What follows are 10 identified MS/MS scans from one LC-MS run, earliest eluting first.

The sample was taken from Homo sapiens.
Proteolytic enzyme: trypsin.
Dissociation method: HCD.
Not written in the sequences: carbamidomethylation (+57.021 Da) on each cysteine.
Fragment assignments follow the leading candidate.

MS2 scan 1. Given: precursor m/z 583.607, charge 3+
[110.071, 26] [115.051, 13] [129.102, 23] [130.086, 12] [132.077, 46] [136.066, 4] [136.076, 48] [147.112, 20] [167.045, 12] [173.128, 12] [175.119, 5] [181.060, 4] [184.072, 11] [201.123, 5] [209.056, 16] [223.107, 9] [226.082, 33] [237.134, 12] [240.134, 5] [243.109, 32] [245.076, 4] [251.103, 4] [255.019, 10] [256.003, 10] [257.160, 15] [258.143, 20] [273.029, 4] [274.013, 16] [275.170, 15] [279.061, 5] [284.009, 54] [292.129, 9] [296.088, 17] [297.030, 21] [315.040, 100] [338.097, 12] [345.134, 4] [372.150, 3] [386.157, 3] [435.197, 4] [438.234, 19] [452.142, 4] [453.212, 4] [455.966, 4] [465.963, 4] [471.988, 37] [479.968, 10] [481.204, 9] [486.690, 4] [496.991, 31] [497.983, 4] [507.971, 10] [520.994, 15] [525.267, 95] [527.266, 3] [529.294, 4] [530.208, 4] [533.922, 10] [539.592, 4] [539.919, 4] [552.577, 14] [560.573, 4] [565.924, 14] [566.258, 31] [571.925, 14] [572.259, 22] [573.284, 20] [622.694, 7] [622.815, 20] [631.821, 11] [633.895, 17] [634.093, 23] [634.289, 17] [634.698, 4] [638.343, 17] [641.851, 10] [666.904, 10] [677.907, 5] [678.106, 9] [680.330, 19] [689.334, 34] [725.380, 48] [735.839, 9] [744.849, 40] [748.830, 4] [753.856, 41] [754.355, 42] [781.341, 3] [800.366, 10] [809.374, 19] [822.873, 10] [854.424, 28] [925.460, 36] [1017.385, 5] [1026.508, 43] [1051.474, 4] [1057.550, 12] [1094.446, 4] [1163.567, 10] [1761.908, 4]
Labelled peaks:
mz,ion
110.071,immonium H
129.102,y1-H2O
130.086,y1-NH3
136.076,immonium Y
147.112,y1
173.128,internal SI-CO
201.123,internal SI
223.107,internal SY-CO
226.082,b2-NH3
237.134,internal VH
243.109,b2
245.076,internal ED
251.103,internal SY
257.160,y2-H2O
258.143,y2-NH3
275.170,y2
292.129,internal YQ
372.150,b3
438.234,y3
453.212,internal DVHT
481.204,internal EDVH
525.267,y4
573.284,y10-H2O++
622.815,y11-H2O++
631.821,y11++
638.343,y5
680.330,y12-H2O++
689.334,y12++
725.380,y6
744.849,y13-H2O++
753.856,y13++
754.355,y13++ iso1
809.374,y14-NH3++
854.424,y7
925.460,y8
1026.508,y9
1094.446,b10-NH3
1163.567,y10
Best candidate: NQEDVHTAESISYQK
Estimated probability: 99%

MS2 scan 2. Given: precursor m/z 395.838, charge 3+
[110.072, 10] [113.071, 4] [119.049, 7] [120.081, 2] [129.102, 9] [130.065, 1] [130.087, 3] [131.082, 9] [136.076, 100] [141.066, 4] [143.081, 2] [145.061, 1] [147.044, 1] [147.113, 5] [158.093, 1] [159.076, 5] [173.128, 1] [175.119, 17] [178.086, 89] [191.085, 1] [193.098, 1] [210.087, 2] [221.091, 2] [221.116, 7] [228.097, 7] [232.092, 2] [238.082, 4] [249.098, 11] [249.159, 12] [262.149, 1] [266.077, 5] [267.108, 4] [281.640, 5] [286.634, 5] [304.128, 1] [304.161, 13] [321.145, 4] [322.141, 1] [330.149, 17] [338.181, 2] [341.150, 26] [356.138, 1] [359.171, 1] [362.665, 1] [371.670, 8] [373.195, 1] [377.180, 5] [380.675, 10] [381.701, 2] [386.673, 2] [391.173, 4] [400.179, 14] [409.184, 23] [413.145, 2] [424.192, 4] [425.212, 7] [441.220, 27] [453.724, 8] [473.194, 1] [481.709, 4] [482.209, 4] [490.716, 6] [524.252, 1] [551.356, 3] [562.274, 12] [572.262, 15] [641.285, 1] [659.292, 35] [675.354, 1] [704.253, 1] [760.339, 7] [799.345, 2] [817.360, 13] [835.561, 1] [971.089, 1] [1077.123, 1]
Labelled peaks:
mz,ion
110.072,immonium H
131.082,internal GT-CO
136.076,immonium Y
141.066,internal GT-H2O
158.093,y1-NH3
159.076,internal GT
175.119,y1
178.086,a1
193.098,internal YG-CO
221.091,internal YG
221.116,y3++
249.098,internal HE-H2O
267.108,internal HE
286.634,y4++
304.128,internal YGT-H2O
304.161,y2
321.145,y5-H2O++
322.141,internal YGT
330.149,y5++
341.150,a2
356.138,internal SMH
371.670,y6-H2O++
380.675,y6++
400.179,y7-H2O++
409.184,y7++
424.192,y3-NH3
441.220,y3
481.709,y8-H2O++
482.209,y8-H2O++ iso1
490.716,y8++
572.262,y4
641.285,y5-H2O
659.292,y5
760.339,y6
799.345,y7-H2O
817.360,y7
Best candidate: [Acetyl]-YYGTSMHER
Estimated probability: 99%

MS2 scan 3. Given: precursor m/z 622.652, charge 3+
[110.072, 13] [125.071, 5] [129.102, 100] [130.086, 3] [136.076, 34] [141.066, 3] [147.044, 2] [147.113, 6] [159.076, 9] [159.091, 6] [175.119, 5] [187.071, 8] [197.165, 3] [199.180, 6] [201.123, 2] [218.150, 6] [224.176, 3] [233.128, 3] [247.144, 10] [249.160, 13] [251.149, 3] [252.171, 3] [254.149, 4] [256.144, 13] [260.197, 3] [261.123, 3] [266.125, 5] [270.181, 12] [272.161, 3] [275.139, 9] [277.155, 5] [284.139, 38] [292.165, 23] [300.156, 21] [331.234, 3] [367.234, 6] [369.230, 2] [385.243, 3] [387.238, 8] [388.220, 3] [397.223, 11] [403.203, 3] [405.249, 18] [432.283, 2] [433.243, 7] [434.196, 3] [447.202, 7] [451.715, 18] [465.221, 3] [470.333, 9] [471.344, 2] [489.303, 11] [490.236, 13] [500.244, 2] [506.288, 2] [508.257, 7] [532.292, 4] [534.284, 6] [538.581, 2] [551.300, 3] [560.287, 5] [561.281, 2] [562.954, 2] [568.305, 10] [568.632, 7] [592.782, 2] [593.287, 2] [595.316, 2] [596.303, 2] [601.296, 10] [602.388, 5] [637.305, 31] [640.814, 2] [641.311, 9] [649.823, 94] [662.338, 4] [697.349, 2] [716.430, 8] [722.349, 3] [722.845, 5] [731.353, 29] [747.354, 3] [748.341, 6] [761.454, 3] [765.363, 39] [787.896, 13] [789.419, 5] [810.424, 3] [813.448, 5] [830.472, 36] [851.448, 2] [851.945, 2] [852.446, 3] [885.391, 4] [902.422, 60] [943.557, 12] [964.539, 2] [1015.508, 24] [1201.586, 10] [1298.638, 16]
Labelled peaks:
mz,ion
110.072,immonium H
136.076,immonium Y
159.091,immonium W
175.119,y1
233.128,internal YP-CO
249.160,internal LY-CO
251.149,internal IH
256.144,internal PW-CO
261.123,internal YP
266.125,internal HQ
275.139,b2-NH3
277.155,internal LY
284.139,internal PW
292.165,b2
387.238,b3-H2O
388.220,b3-NH3
397.223,internal PWI
403.203,y3
405.249,b3
447.202,internal YPW
451.715,y7++
490.236,y4
508.257,y8++
534.284,internal PWIH
551.300,b8++
560.287,internal LYPW
592.782,y9-NH3++
593.287,y9-NH3++ iso1
601.296,y9++
637.305,y5
640.814,y10-H2O++
641.311,y10-NH3++
649.823,y10++
662.338,internal PWIHQ
722.349,y11-H2O++
722.845,y11-NH3++
731.353,y11++
747.354,y6-H2O
748.341,y6-NH3
765.363,y6
787.896,y12++
851.448,b6
851.945,y13++
852.446,y13++ iso1
885.391,y7-NH3
902.422,y7
1015.508,y8
1201.586,y9
1298.638,y10
Best candidate: YKLYPWIHQFSNNR
Estimated probability: 99%

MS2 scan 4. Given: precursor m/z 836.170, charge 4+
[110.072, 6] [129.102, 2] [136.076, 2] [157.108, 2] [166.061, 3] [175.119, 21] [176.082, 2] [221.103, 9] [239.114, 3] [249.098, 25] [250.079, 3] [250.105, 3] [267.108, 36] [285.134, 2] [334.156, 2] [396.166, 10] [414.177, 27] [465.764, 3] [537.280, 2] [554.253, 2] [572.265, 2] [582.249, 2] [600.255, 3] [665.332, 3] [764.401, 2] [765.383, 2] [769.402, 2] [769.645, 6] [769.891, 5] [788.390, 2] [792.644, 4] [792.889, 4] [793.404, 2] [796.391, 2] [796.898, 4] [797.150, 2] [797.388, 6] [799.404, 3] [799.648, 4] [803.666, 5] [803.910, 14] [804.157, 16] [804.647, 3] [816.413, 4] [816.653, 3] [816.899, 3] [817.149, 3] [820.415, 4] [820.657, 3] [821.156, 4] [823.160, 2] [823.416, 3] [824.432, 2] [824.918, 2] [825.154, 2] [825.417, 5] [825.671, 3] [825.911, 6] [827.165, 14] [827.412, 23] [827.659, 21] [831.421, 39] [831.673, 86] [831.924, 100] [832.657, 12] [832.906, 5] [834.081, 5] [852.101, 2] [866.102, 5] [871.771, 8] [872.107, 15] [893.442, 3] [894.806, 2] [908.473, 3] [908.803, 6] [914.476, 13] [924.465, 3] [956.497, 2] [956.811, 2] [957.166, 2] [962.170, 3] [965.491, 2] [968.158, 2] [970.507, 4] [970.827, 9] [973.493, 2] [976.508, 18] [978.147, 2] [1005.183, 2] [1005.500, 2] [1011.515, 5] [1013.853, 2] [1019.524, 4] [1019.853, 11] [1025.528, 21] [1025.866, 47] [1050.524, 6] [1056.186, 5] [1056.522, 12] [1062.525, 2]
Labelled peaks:
mz,ion
110.072,immonium H
136.076,immonium Y
157.108,y1-H2O
175.119,y1
239.114,a2
249.098,b2-H2O
267.108,b2
285.134,internal HF
334.156,internal FW
396.166,b3-H2O
414.177,b3
465.764,y7++
554.253,internal MHER
572.265,a4
582.249,b4-H2O
600.255,b4
796.391,y19+++
823.416,b6-H2O
831.421,p-H2O++++
831.673,p-NH3++++
831.924,p-NH3++++ iso1
834.081,y20+++
871.771,y21+++
872.107,y21+++ iso1
914.476,y22+++
976.508,y23+++
1025.528,y24+++
1025.866,y24+++ iso1
1056.186,b25+++
1056.522,b25+++ iso1
Best candidate: EHFWKIINAFRYYGTSMHERVNRTER at M+1
Estimated probability: 90%

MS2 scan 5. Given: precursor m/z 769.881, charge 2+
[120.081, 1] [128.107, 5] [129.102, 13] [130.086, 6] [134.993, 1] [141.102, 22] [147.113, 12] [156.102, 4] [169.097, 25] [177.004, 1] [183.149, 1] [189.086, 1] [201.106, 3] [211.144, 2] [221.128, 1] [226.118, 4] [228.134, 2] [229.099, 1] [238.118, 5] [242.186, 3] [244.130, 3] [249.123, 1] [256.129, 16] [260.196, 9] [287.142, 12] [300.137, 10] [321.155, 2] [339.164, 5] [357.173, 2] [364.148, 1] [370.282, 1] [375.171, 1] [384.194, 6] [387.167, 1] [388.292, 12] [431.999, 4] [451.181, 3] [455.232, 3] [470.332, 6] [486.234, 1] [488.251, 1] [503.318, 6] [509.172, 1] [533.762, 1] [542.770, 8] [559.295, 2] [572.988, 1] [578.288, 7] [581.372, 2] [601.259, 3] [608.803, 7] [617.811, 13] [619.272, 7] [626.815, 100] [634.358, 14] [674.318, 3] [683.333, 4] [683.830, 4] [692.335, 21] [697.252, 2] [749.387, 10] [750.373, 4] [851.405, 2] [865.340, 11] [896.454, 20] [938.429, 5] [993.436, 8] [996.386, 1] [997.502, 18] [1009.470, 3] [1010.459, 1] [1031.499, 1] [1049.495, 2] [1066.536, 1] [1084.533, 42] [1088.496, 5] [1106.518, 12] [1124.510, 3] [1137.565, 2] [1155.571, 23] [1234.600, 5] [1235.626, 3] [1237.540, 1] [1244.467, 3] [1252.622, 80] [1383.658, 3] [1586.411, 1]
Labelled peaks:
mz,ion
120.081,immonium F
128.107,a1
129.102,y1-H2O
130.086,y1-NH3
141.102,internal PA-CO
147.113,y1
156.102,b1
169.097,internal PA
189.086,internal ST
201.106,internal MP-CO
221.128,internal TF-CO
229.099,internal MP
238.118,internal PAS-H2O
242.186,y2-H2O
244.130,internal DK
249.123,internal TF
256.129,internal PAS
260.196,y2
287.142,b2
300.137,internal MPA
364.148,internal TFD
370.282,y3-H2O
375.171,internal MDK
384.194,b3
387.167,internal MPAS
388.292,y3
451.181,internal STFD
455.232,b4
488.251,internal MDKL
503.318,y4
509.172,internal FDMD
533.762,y9-H2O++
542.770,y9++
578.288,y10++
617.811,y11-H2O++
619.272,internal PASTFD
626.815,y11++
634.358,y5
683.333,y12-H2O++
683.830,y12-H2O++ iso1
692.335,y12++
749.387,y6
896.454,y7
997.502,y8
1084.533,y9
1137.565,y10-H2O
1155.571,y10
1252.622,y11
1383.658,y12
Best candidate: [Acetyl]-IMPASTFDMDKLK
Estimated probability: 99%

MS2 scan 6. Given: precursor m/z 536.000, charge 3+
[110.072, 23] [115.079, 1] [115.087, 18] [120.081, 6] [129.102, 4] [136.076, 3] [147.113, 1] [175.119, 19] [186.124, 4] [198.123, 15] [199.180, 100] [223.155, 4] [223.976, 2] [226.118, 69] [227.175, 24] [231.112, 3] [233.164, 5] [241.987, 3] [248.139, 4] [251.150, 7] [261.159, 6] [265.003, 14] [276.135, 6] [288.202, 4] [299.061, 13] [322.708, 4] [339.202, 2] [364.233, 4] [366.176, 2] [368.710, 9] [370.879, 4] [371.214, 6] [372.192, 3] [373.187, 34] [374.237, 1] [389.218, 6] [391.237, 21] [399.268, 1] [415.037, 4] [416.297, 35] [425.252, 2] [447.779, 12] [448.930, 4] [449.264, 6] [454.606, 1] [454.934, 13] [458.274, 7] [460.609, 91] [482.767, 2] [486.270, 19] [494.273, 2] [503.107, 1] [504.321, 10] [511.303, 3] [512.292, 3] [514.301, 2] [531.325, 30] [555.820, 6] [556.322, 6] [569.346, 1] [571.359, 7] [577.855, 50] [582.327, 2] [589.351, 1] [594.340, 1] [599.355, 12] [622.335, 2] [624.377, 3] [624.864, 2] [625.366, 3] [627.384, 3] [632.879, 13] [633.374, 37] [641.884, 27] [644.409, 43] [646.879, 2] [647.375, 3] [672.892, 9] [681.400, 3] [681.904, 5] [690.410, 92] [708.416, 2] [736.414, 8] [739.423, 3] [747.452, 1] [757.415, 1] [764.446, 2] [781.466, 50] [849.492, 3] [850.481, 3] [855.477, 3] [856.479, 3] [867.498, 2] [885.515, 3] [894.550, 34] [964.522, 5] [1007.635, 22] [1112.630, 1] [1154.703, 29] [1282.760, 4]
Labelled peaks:
mz,ion
110.072,immonium H
120.081,immonium F
175.119,y1
198.123,internal PQ-CO
199.180,a2
223.155,internal LH-CO
226.118,internal PQ
227.175,b2
233.164,internal FL-CO
248.139,internal QF-CO
251.150,internal LH
261.159,internal FL
276.135,internal QF
288.202,y2
322.708,y5++
339.202,internal LPQ
364.233,internal LLH
366.176,internal HLD
373.187,internal PQF
389.218,internal QFL
391.237,y6++
399.268,y3-NH3
416.297,y3
447.779,y7++
460.609,y11+++
486.270,internal LPQF
494.273,internal HLDK
504.321,y8++
511.303,internal FLLH
514.301,y4-NH3
531.325,y4
569.346,y9-NH3++
571.359,a5
577.855,y9++
582.327,b5-NH3
599.355,b5
627.384,y5-NH3
632.879,y10-H2O++
633.374,y10-NH3++
641.884,y10++
644.409,y5
681.400,y11-H2O++
681.904,y11-H2O++ iso1
690.410,y11++
736.414,internal PQFLLH
764.446,y6-NH3
781.466,y6
894.550,y7
1007.635,y8
1154.703,y9
1282.760,y10
Best candidate: LLPQFLLHLDKIR
Estimated probability: 99%

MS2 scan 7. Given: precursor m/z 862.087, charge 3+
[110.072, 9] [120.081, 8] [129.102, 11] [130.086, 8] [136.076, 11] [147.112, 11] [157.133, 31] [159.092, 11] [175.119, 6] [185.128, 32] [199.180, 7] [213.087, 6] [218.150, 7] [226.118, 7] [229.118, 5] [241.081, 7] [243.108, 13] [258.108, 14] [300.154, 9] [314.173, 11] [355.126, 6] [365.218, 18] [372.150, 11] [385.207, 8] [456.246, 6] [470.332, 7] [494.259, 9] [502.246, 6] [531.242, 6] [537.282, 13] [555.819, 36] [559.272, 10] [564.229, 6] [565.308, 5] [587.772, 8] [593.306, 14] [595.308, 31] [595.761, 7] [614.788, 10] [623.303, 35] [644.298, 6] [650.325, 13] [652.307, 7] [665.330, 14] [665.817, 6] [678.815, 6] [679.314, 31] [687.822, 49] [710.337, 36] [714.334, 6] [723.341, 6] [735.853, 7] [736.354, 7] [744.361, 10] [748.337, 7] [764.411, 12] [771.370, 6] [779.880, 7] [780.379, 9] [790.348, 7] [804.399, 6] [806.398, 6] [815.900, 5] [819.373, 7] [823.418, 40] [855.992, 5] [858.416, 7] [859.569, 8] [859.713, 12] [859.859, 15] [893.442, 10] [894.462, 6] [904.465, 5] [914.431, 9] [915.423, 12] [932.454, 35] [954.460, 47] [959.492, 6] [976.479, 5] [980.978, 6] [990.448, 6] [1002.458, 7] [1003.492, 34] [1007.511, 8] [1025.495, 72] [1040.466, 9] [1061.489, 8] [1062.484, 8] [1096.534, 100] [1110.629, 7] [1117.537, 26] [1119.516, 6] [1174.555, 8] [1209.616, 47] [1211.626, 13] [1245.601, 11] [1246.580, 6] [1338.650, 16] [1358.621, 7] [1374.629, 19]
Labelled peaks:
mz,ion
110.072,immonium H
120.081,immonium F
129.102,y1-H2O
130.086,y1-NH3
147.112,y1
157.133,a2
185.128,b2
218.150,y2
229.118,internal ID
243.108,internal NQ
258.108,internal QE
314.173,b3
365.218,y3
372.150,internal NQE
385.207,b4
456.246,b5
494.259,y4
502.246,b11++
559.272,b12++
565.308,a6
593.306,b6
595.308,y5
614.788,b13-NH3++
623.303,b13++
650.325,b7
678.815,b14-H2O++
679.314,b14-NH3++
687.822,b14++
710.337,y6
735.853,b15-NH3++
736.354,b15-NH3++ iso1
744.361,b15++
771.370,b16-NH3++
779.880,b16++
780.379,b16++ iso1
804.399,b9
806.398,y7-NH3
823.418,y7
904.465,a10
915.423,b10-NH3
932.454,b10
954.460,y8
1003.492,b11
1025.495,y9
1096.534,y10
1117.537,b12
1174.555,b23-H2O++
1209.616,y11
1245.601,b13
1338.650,y12
1374.629,b14
Best candidate: ALEAAHGPGQANQEIAAMIDTEFAK at M+1
Estimated probability: 90%

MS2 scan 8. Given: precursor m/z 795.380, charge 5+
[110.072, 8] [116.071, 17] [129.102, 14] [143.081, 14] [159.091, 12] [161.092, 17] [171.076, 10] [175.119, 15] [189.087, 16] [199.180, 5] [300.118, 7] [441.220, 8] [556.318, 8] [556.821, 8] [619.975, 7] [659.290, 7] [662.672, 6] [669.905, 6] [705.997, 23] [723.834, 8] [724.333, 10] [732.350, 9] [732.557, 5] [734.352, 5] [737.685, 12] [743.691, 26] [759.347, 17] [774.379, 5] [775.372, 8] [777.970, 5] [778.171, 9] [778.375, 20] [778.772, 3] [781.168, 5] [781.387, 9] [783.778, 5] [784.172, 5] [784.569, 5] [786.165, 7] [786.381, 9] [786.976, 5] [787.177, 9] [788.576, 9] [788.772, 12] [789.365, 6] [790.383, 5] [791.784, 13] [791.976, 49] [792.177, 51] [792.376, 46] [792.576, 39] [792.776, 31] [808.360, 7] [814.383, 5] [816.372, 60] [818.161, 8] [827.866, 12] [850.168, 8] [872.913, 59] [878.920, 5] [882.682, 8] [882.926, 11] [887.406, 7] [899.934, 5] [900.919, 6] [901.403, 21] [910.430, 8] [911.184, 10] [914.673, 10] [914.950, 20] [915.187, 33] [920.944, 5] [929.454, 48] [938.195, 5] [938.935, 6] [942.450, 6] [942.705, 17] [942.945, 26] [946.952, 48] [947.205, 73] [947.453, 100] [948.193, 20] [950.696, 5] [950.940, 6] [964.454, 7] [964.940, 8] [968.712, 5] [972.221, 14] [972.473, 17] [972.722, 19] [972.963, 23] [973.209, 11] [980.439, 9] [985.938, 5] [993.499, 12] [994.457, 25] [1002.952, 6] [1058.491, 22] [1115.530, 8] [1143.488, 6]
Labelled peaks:
mz,ion
110.072,immonium H
159.091,immonium W
161.092,a2
171.076,b2-H2O
175.119,y1
189.087,b2
300.118,b3-H2O
441.220,y3
619.975,y15+++
659.290,y5
662.672,y16+++
705.997,b16+++
723.834,y11++
724.333,y11++ iso1
743.691,b17+++
759.347,b12++
777.970,y30^5
778.171,y30^5 iso1
778.375,y30^5 iso2
781.387,b18+++
791.784,p-H2O^5
791.976,p-NH3^5
792.177,p-NH3^5 iso1
792.376,p-NH3^5 iso2
792.576,p-NH3^5 iso3
816.372,y13++
827.866,b13++
872.913,y14++
901.403,b14++
920.944,y15-NH3++
929.454,y15++
985.938,b15-NH3++
993.499,y16++
1058.491,b16++
1143.488,y9
Best candidate: STEEEEERLEREHFWKIINAFRYYGTSMHER
Estimated probability: 90%

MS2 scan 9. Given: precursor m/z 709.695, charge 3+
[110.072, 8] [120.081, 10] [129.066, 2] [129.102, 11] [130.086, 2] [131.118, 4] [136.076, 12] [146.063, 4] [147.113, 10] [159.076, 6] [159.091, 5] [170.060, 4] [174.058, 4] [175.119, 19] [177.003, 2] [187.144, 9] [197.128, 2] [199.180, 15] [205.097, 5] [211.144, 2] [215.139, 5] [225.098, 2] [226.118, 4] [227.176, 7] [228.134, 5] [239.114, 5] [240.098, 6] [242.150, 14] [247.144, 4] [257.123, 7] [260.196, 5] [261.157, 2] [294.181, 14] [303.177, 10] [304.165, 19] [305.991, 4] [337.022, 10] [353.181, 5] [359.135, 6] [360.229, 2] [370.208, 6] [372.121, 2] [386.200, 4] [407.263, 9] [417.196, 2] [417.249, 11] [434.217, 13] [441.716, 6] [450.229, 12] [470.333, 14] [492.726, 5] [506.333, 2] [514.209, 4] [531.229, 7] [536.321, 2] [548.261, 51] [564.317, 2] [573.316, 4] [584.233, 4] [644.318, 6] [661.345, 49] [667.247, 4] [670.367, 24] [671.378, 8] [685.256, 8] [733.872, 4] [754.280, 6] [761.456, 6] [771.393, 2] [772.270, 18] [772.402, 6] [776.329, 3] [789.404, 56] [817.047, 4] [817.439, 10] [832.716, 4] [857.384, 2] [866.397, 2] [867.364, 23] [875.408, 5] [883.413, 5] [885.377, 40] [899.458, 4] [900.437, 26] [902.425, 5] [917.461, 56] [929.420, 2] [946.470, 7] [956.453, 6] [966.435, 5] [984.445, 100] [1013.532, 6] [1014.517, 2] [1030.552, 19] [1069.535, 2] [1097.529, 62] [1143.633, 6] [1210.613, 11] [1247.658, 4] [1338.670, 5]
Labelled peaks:
mz,ion
110.072,immonium H
146.063,a1
159.076,internal AS
174.058,b1
175.119,y1
199.180,internal LL-CO
225.098,internal SH
227.176,internal LL
228.134,internal LN
242.150,internal LQ
257.123,internal QQ
303.177,y2
370.208,internal LQQ
372.121,b3-H2O
417.196,y3-NH3
434.217,y3
492.726,b9++
531.229,y4-NH3
548.261,y4
644.318,y5-NH3
661.345,y5
667.247,b6-H2O
685.256,b6
733.872,b13++
754.280,b7-H2O
789.404,y6
857.384,a8
867.364,b8-H2O
885.377,b8
900.437,y7-NH3
917.461,y7
956.453,a9
966.435,b9-H2O
984.445,b9
1030.552,y8
1069.535,a10
1097.529,b10
1143.633,y9
1210.613,b11
1338.670,b12
Best candidate: [Acetyl]-MDTASHSLVLLQQLNMQR
Estimated probability: 99%

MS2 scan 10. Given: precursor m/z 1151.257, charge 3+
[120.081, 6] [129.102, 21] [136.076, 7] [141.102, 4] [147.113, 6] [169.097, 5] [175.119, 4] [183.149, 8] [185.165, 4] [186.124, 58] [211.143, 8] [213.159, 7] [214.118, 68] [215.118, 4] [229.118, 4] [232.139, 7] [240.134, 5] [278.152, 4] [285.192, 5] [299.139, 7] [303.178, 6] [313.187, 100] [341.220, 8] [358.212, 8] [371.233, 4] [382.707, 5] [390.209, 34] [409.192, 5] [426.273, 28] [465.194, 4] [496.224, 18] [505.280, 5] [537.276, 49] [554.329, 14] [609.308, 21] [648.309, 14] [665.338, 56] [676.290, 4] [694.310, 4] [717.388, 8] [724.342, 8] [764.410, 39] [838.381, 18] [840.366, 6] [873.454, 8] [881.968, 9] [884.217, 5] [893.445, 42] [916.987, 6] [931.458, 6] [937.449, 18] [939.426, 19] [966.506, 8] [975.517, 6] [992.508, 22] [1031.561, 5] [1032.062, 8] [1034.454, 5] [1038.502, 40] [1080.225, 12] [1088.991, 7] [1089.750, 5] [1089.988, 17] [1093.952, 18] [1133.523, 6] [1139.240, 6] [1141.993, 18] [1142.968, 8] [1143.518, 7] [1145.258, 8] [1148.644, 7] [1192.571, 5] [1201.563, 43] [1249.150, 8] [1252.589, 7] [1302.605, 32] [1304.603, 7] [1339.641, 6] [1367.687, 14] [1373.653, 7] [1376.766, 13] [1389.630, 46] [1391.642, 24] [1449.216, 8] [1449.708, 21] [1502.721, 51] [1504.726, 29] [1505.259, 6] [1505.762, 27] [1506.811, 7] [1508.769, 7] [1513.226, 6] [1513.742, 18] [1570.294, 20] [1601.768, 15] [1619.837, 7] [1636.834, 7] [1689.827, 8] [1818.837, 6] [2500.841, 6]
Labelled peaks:
mz,ion
120.081,immonium F
129.102,y1-H2O
136.076,immonium Y
147.113,y1
185.165,internal VL-CO
186.124,a2
213.159,internal VL
214.118,b2
229.118,internal VE
278.152,y2
285.192,a3
313.187,b3
341.220,internal VLQ
409.192,y3
426.273,b4
496.224,y4
554.329,b5
609.308,y5
717.388,b6
724.342,y6
838.381,y7
873.454,b15-NH3++
881.968,b15++
916.987,b16-NH3++
937.449,y8
966.506,b17-NH3++
1031.561,b18++
1032.062,b18++ iso1
1038.502,y9
1145.258,p-NH3+++
1148.644,b10
1192.571,y21-H2O++
1201.563,y10
1249.150,b22-NH3++
1302.605,y11
1367.687,y24++
1376.766,b12
1389.630,y12
1449.216,y25++
1449.708,y25++ iso1
1502.721,y13
1504.726,y26-NH3++
1513.226,y26++
1601.768,y14
Best candidate: NVVLQYGFKVEVEKESVLSTYTVNDLSMMK at M+1
Estimated probability: 90%